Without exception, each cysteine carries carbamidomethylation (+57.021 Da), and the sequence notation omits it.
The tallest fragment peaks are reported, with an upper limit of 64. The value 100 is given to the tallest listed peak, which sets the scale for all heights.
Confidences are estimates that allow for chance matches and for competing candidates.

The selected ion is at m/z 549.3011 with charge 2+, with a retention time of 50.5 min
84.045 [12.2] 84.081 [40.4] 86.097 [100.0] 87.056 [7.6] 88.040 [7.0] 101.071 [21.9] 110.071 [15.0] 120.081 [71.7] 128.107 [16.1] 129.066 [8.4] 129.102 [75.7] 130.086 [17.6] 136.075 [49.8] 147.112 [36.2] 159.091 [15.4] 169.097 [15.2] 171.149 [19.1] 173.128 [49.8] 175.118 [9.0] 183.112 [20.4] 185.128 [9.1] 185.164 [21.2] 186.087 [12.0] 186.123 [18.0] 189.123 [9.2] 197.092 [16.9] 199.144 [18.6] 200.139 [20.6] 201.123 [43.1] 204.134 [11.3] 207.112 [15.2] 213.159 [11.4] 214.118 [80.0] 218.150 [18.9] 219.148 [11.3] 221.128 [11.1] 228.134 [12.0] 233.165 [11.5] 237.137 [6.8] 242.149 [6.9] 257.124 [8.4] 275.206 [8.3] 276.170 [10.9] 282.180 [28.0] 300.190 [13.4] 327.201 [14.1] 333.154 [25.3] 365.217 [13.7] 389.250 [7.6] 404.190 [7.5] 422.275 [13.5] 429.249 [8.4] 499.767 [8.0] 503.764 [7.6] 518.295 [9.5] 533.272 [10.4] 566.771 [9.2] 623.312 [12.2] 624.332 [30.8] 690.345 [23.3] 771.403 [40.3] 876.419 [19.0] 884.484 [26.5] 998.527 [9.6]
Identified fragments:
- 84.081: imm(K-NH3)
- 86.097: imm(L/I)
- 87.056: imm(N)
- 88.040: imm(D)
- 120.081: imm(F)
- 129.102: y1-H2O
- 130.086: y1-NH3
- 147.112: y1
- 186.123: a2
- 197.092: b2-NH3
- 214.118: b2
- 275.206: y2
- 327.201: b3
- 422.275: y3
- 499.767: y8^2
- 624.332: y5
- 771.403: y6
- 884.484: y7
- 998.527: y8
Likeliest peptide: VNLFSDFKK
Probability correct: 0.99
Alternatives: none found
Modifications: none
Formula: C52H80N12O14
Theoretical neutral mass: 1096.5917 Da
Mass error: -3.7 ppm
Cleavages seen: 7 of 8
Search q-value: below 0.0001
Protein match: Eukaryotic translation initiation factor 3 subunit B (A0A7M7GFP2)
Protein positions: 136-144
Taxon: Nasonia vitripennis
Order not fixed by the main ion series: S5-D6

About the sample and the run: Derived from Nasonia vitripennis. Digestion enzyme: trypsin. The mass spectrometer used for acquisition was Q Exactive HF.